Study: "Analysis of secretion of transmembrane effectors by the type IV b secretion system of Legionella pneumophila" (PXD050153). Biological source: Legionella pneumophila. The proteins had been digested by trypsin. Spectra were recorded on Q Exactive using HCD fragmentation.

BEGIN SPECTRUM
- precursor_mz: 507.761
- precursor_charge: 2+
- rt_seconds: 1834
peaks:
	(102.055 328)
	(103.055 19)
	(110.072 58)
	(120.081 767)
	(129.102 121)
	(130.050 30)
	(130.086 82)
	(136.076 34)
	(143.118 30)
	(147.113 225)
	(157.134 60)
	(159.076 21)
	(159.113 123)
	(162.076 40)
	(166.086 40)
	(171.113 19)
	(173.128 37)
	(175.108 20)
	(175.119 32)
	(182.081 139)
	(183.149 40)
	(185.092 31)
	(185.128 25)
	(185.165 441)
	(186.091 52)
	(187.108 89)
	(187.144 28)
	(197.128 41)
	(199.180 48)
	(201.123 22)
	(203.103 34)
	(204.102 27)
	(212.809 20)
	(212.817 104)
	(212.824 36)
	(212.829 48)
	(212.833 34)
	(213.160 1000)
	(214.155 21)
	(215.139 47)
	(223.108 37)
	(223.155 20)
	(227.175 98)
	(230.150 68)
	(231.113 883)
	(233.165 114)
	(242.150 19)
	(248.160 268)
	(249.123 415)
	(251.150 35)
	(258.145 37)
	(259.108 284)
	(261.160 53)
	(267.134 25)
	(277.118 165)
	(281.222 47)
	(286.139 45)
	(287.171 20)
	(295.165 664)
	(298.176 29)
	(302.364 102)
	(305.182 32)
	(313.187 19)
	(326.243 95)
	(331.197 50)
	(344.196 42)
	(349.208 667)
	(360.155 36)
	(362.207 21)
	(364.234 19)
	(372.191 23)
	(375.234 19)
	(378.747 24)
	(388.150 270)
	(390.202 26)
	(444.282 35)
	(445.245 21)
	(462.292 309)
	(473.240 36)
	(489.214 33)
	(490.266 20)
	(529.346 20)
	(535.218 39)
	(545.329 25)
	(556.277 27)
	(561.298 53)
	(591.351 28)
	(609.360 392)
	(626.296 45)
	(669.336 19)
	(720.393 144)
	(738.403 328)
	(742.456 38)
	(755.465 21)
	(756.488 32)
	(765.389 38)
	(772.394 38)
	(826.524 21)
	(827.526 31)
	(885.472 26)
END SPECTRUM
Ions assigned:
- 120.081: immonium F
- 349.208: y3
- 249.123: a2
- 609.360: y5
- 738.403: y6
- 102.055: a1
- 462.292: y4
- 259.108: b2-H2O
- 388.150: b3-H2O
- 248.160: y2
- 147.113: y1
- 277.118: b2
- 720.393: y6-H2O
- 129.102: y1-H2O
- 233.165: int. FI-CO
- 130.086: y1-NH3
- 230.150: y2-H2O
- 261.160: int. FI
- 331.197: y3-H2O
- 215.139: int. IT
- 344.196: int. FIT-H2O
- 197.128: int. IT-H2O
- 535.218: b4-H2O
- 444.282: y4-H2O
- 203.103: int. TT
- 305.182: y5^2
- 185.092: int. TT-H2O
- 187.144: int. IT-CO
- 591.351: y5-H2O
- 885.472: y7
- 390.202: int. EFI
- 372.191: int. EFI-H2O
- 362.207: int. FIT
- 175.108: int. TT-CO
Peptide call: EFEFITTK [very high]
Molecular formula: C48H71N9O15
Monoisotopic mass: 1013.5070 Da
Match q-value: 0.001
From protein: Dot/Icm T4SS effector Lem24 (lem24, A0A131MW79)
Position in protein: 158-165
Order not fixed by the main ion series: none